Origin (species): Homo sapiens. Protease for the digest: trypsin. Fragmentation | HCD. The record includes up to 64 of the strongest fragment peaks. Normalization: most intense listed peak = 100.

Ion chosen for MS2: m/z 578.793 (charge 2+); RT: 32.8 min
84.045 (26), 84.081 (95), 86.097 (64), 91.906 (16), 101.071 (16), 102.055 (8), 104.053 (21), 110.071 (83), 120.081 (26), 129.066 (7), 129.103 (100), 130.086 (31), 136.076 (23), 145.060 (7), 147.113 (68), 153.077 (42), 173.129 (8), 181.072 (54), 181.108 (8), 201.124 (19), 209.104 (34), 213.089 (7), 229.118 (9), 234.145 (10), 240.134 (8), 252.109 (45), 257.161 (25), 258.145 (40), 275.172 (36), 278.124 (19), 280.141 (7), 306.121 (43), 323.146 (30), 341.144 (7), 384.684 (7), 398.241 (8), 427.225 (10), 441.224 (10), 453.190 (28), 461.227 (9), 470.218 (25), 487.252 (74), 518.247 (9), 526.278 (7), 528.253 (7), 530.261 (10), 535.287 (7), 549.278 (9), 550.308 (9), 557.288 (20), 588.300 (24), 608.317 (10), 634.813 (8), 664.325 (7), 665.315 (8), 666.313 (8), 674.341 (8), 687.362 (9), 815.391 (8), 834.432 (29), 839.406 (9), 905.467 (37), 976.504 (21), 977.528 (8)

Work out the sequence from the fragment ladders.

The precursor m/z of 578.793 at charge 2+ translates to a neutral mass of 1155.571 Da.

Take water plus a proton (19.018) as the start and read the y series from the C-terminus:
y1 147.113: +128.095 = K
y2 275.172: +128.059 = Q
y4 487.252: +212.080 = perhaps D + P (order unknown)
y5 588.300: +101.048 = T
y6 687.362: +99.062 = V
y7 834.432: +147.070 = F
y8 905.467: +71.035 = A
y9 976.504: +71.037 = A
Last y ion to whole peptide (MH+): 180.07 = H with the terminal +43.01

b-ion ladder, read starting at the N-terminus, from a single proton (1.007):
b1 181.072: +180.065 = H with the terminal +43.01
b2 252.109: +71.037 = A
b3 323.146: +71.037 = A
b4 470.218: +147.072 = F

Together the steps give (+43.01)-HAAFVT<gap 212.080>QK, with each open stretch written as its mass.

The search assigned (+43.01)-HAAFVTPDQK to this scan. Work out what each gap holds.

The gap of 212.080 is PD, calculated 212.080.
Calculated mass 1155.567 Da; observed 1155.571 Da.

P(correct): 0.99
Interpreted peaks: 84.045 is immonium Q-17, 84.081 is immonium K-17, 101.071 is immonium Q, 110.071 is immonium H, 120.081 is immonium F, 129.103 is y1-18, 130.086 is y1-17, 147.113 is y1, 153.077 is a1, 173.129 is internal VT-28, 181.072 is b1, 201.124 is internal VT, 213.089 is internal PD, 252.109 is b2, 257.161 is y2-18, 258.145 is y2-17, 275.172 is y2, 323.146 is b3, 341.144 is internal PDQ, 470.218 is b4, 487.252 is y4, 588.300 is y5, 687.362 is y6, 834.432 is y7, 905.467 is y8, 976.504 is y9